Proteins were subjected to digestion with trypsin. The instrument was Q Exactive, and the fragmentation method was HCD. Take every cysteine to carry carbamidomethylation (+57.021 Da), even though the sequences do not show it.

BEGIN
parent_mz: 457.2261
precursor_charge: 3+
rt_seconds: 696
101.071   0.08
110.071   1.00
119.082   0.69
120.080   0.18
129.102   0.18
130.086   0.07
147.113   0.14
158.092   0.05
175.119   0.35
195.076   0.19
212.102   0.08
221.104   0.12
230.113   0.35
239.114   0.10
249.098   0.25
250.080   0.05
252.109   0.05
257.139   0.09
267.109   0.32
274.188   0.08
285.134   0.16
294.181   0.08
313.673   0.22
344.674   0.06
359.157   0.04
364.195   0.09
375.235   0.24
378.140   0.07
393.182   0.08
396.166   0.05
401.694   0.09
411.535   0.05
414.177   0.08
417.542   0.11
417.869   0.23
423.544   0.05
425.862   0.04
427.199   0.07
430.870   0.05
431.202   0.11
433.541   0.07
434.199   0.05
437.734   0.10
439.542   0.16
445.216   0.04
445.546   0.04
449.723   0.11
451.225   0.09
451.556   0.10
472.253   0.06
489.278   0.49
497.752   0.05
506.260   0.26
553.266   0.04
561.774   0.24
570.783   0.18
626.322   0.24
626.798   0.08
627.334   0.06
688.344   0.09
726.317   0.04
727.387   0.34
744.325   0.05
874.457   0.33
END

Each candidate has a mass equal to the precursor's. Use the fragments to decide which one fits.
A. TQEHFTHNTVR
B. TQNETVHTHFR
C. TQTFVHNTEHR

A

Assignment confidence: 0.99
Matched peaks:
* 101.07 = Q immonium
* 110.07 = H immonium
* 120.08 = F immonium
* 158.09 = y_1-NH3
* 175.12 = y_1
* 212.10 = b_2-H2O
* 221.10 = TH-H2O internal
* 230.11 = b_2
* 239.11 = TH internal
* 249.10 = EH-H2O internal
* 252.11 = HN internal
* 257.14 = HF-CO internal
* 267.11 = EH internal
* 274.19 = y_2
* 285.13 = HF internal
* 313.67 = y_5++
* 359.16 = b_3
* 364.20 = y_6++
* 375.24 = y_3
* 396.17 = EHF-H2O internal
* 414.18 = EHF internal
* 423.54 = y_10+++
* 437.73 = y_7++
* 451.23 = precursor-H2O+++
* 451.56 = precursor-NH3+++
* 472.25 = y_4-NH3
* 489.28 = y_4
* 497.75 = y_8-NH3++
* 506.26 = y_8++
* 561.77 = y_9-H2O++
* 570.78 = y_9++
* 726.32 = b_6-H2O
* 727.39 = y_6
* 744.33 = b_6
* 874.46 = y_7